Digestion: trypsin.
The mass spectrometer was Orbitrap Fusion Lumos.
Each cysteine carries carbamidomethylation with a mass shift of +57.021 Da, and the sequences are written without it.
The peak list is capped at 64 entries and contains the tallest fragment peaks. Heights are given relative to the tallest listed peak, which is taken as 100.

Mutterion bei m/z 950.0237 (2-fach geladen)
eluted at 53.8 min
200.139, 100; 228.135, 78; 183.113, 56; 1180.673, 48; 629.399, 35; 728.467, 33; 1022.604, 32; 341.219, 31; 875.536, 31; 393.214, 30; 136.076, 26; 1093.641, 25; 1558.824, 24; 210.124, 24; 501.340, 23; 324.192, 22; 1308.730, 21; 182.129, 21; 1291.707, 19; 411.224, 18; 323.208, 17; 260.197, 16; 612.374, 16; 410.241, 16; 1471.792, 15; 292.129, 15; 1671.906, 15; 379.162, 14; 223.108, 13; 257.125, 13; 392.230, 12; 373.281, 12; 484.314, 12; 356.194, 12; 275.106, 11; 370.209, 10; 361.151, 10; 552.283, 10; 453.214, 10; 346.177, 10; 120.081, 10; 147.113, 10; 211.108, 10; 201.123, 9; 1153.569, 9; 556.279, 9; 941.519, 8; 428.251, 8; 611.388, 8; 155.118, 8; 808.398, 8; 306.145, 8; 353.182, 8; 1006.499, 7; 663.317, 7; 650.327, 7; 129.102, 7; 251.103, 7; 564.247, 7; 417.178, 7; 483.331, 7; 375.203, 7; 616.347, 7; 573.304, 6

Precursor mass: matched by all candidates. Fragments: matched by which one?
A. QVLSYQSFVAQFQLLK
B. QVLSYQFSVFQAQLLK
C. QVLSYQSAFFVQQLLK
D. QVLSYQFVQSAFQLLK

C (QVLSYQSAFFVQQLLK). Series b and y, matched ions: 13 for A, 12 for B, 17 for C and 12 for D.

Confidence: very strong, 99%
Identified fragments: y1 147.113; y2 260.197; y3 373.281; y4 501.340; y5 629.399; y6 728.467; y7 875.536; y8 1022.604; y9 1093.641; y10 1180.673; y11 1308.730; y12 1471.792; y13 1558.824; y14 1671.906; b2 228.135; b3 341.219; b4 428.251; y1-18 129.102; y4-18 483.331; y4-17 484.314; y5-17 612.374; y11-17 1291.707; b2-18 210.124; b2-17 211.108; b3-18 323.208; b3-17 324.192; b4-18 410.241; b4-17 411.224; b5-18 573.304; b9-18 1006.499; b10-18 1153.569; a2 200.139; int(LS-18) 183.113; int(LS) 201.123; int(SY-28) 223.108; int(SY) 251.103; int(QQ) 257.125; int(YQ) 292.129; int(SAF) 306.145; int(VQQ) 356.194; int(SYQ-18) 361.151; int(QQL) 370.209; int(FVQ) 375.203; int(SYQ) 379.162; int(SAFF) 453.214; imm F 120.081; imm Y 136.076